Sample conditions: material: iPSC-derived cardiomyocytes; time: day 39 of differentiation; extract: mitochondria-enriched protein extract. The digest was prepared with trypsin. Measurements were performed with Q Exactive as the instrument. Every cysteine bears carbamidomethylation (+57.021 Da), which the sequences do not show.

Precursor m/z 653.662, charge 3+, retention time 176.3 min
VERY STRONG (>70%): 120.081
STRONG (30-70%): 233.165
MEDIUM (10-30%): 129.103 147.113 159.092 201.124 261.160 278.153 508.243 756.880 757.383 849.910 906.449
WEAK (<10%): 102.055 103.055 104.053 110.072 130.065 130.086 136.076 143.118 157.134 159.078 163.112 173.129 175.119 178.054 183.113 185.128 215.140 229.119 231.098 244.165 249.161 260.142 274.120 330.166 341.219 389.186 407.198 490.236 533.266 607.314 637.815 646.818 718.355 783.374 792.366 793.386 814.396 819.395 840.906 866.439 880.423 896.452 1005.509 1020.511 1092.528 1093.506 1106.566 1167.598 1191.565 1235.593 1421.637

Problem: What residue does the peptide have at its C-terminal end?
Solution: Lysine (K)

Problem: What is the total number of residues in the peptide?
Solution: 16 amino acid residues.

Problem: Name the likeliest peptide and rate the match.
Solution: FLADFRDLTSWVTEMK [very strong]

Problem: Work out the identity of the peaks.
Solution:
immonium E: 102.055
immonium M: 104.053
immonium F: 120.081
y1-H2O: 129.103
y1-NH3: 130.086
y1: 147.113
int(LA-CO): 157.134
immonium W: 159.092
int(VT-CO): 173.129
int(VT-H2O): 183.113
int(LA): 185.128
int(VT): 201.124
int(LT): 215.140
int(DL): 229.119
int(TE): 231.098
a2: 233.165
y2-H2O: 260.142
b2: 261.160
int(SW): 274.120
y2: 278.153
int(DLT): 330.166
y3-H2O: 389.186
y3: 407.198
y4-H2O: 490.236
y4: 508.243
y5: 607.314
y12^2: 756.880
y12^2 isotope: 757.383
y6: 793.386
y13^2: 814.396
y14-H2O^2: 840.906
y14^2: 849.910
y7: 880.423
y15^2: 906.449
y10-H2O: 1191.565

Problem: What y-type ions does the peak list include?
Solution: y1, y2, y3, y4, y5, y6, y7, y12, y13, y14 and y15.

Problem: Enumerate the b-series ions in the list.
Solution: b2.

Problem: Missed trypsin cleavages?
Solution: 1 (after R6).

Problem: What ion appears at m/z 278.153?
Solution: m/z 278.153 is assigned as y2, that is, the last 2 residues (MK), charge 1+.